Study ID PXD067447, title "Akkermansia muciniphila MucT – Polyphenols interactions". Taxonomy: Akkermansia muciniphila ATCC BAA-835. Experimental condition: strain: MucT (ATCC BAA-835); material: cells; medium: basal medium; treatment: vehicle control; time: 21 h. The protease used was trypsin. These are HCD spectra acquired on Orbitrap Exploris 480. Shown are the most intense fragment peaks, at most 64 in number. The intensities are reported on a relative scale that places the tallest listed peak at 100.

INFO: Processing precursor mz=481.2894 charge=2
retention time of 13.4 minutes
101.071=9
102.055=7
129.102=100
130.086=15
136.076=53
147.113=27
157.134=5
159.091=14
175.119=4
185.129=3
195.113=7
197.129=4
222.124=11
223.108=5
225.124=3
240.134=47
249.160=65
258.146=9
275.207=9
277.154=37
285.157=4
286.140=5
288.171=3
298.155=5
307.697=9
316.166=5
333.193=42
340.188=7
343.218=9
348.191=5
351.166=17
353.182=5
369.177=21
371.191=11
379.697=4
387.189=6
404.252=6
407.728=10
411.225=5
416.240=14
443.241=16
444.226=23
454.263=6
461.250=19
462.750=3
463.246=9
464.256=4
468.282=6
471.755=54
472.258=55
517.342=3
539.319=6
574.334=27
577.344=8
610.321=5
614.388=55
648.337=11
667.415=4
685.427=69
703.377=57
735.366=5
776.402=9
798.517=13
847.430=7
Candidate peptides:
- YLAPLEKK: 99%
Molecular formula: C46H76N10O12
Theoretical neutral mass: 960.5644 Da
Explained intensity: 46%
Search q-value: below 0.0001
Source protein: Sel1 domain protein repeat-containing protein (Amuc_2163, B2UPU2)
Order not fixed by the main ion series: none
Fragment annotation:
ion	m/z
immonium E	102.055
y1-H2O	129.102
y1-NH3	130.086
immonium Y	136.076
y1	147.113
a2	249.160
y2	275.207
b2	277.154
y5 2+	307.697
int PLE	340.188
y6 2+	343.218
b3	348.191
y3	404.252
int APLE	411.225
int PLEK	468.282
y4	517.342
y5	614.388
y6-H2O	667.415
y6	685.427
y7	798.517
Likely also present: EKEIQWK, charge 2, m/z 480.76; its peaks: b2 258.146, y2 333.193, b3 387.189, y3 461.250, y4 574.334, y5 703.377